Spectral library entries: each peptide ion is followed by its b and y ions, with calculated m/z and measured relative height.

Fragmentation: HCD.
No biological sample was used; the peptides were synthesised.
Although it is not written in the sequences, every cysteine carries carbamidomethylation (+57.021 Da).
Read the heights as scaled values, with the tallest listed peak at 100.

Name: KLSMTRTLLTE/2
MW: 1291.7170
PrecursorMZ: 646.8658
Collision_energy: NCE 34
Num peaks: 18
148.060 36 y1
242.186 19 b2
249.108 41 y2
329.218 3 b3
362.192 3 y3
409.731 3 b7^2
466.273 12 b8^2
522.815 17 b9^2
573.339 10 b10^2
717.408 2 b6
732.425 3 y6
818.455 2 b7
833.473 12 y7
931.539 9 b8
964.513 12 y8
1044.623 12 b9
1051.545 100 y9
1164.629 43 y10

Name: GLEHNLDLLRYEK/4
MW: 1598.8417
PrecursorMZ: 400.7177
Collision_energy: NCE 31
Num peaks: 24
147.113 78 y1
171.113 39 b2
199.111 5 y4^3
219.111 7 b4^2
354.706 15 y5^2
411.248 100 y6^2
434.238 86 y10^3
439.219 12 y3
468.761 58 y7^2
477.253 22 y11^3
503.272 5 b9^2
514.947 5 y12^3
525.303 36 y8^2
551.257 5 b5
581.322 7 b10^2
582.325 81 y9^2
595.320 29 y4
650.854 14 y10^2
708.404 49 y5
779.368 5 b7
821.488 25 y6
936.515 54 y7
1049.599 7 y8
1163.642 5 y9

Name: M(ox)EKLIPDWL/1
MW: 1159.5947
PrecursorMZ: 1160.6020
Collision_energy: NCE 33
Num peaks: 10
277.085 24 b2
318.181 7 y2
405.180 37 b3
518.264 100 b4
530.261 28 y4
631.348 65 b5
643.345 7 y5
843.428 3 b7
884.524 4 y7
1029.507 3 b8

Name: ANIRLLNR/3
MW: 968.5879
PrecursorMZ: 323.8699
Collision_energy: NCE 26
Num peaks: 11
175.119 7 y1
186.087 6 b2
228.140 1 b4^2
289.162 16 y2
336.219 15 y5^2
392.761 63 y6^2
402.246 9 y3
449.783 100 y7^2
455.272 8 b4
515.330 11 y4
568.357 1 b5

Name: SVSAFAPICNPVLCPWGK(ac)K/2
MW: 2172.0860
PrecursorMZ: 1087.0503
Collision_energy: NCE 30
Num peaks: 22
147.113 10 y1
187.108 16 b2
274.140 10 b3
317.218 10 y2
345.177 15 b4
374.240 27 y3
492.245 10 b5
560.319 9 y4
563.282 12 b6
563.807 3 y9^2
657.372 100 y5
660.335 2 b7
700.844 3 y11^2
805.913 44 y13^2
817.403 59 y6
841.431 15 y14^2
930.487 35 y7
1126.608 74 y9
1240.651 25 y10
1400.681 24 y11
1610.818 83 y13
1681.855 16 y14

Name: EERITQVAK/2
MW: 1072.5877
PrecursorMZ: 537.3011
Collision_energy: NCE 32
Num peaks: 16
147.113 56 y1
218.150 67 y2
317.218 13 y3
379.196 17 b6^2
408.259 11 y7^2
415.194 4 b3
428.730 8 b7^2
445.277 4 y4
472.780 33 y8^2
546.325 10 y5
629.325 15 b5
659.409 5 y6
757.384 100 b6
856.452 75 b7
927.489 64 b8
944.552 4 y8

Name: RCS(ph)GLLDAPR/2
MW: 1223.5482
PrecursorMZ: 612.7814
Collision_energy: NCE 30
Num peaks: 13
175.119 16 y1
272.172 12 y2
317.139 15 b2
343.209 100 y3
458.236 8 y4
484.137 4 b3
571.320 10 y5
654.243 4 b5
741.425 28 y7
767.327 6 b6
882.354 40 b7
908.424 5 y8
953.391 8 b8

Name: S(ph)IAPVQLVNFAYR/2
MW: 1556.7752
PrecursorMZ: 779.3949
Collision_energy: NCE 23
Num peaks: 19
175.119 1 y1
281.090 9 b2
338.182 3 y2
352.127 23 b3
409.219 3 y3
548.248 3 b5
556.288 2 y4
603.835 100 y10^2
639.354 33 y11^2
670.331 10 y5
676.307 1 b6
769.399 9 y6
789.391 2 b7
882.483 8 y7
888.459 2 b8
1010.542 11 y8
1109.610 1 y9
1206.663 36 y10
1277.700 2 y11

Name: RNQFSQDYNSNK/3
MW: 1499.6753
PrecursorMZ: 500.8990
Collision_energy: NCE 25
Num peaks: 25
147.113 3 y1
200.109 8 b3^2
261.156 5 y2
271.151 7 b2
273.643 16 b4^2
313.151 7 y5^2
317.159 30 b5^2
348.188 12 y3
370.664 4 y6^2
381.188 2 b6^2
399.210 100 b3
434.693 6 y7^2
438.702 6 b7^2
462.231 31 y4
478.209 4 y8^2
546.278 64 b4
551.744 1 y9^2
625.294 37 y5
633.310 30 b5
740.321 69 y6
761.369 8 b6
868.380 26 y7
876.396 13 b7
955.412 15 y8
1039.459 1 b8

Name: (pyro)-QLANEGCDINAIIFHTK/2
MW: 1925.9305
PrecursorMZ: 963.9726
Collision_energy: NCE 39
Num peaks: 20
147.113 10 y1
225.123 14 b2
248.160 47 y2
296.160 34 b3
385.219 100 y3
410.203 29 b4
532.288 74 y4
539.246 64 b5
596.267 11 b6
645.372 42 y5
756.298 2 b7
758.456 13 y6
829.493 12 y7
871.325 2 b8
943.536 16 y8
1056.620 7 y9
1169.489 7 b11
1171.647 6 y10
1331.678 3 y11
1388.699 7 y12

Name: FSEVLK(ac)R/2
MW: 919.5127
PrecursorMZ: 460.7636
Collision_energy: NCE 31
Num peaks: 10
175.119 23 y1
235.108 25 b2
279.192 2 y4^2
345.224 23 y2
364.150 8 b3
458.309 62 y3
463.219 2 b4
557.377 70 y4
686.420 96 y5
773.452 100 y6

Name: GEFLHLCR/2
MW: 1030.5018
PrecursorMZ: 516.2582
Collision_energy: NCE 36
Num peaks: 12
175.119 15 y1
187.071 28 b2
293.150 56 y4^2
334.140 19 b3
335.150 24 y2
349.692 11 y5^2
423.226 7 y6^2
448.234 55 y3
584.283 3 b5
585.293 100 y4
698.377 38 y5
845.445 21 y6

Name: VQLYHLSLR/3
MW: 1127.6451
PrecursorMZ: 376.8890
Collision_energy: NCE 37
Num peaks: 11
175.119 52 y1
228.134 8 b2
288.203 7 y2
313.193 52 y5^2
375.235 60 y3
394.724 5 y6^2
451.266 3 y7^2
488.319 100 y4
625.378 47 y5
788.441 24 y6
901.525 2 y7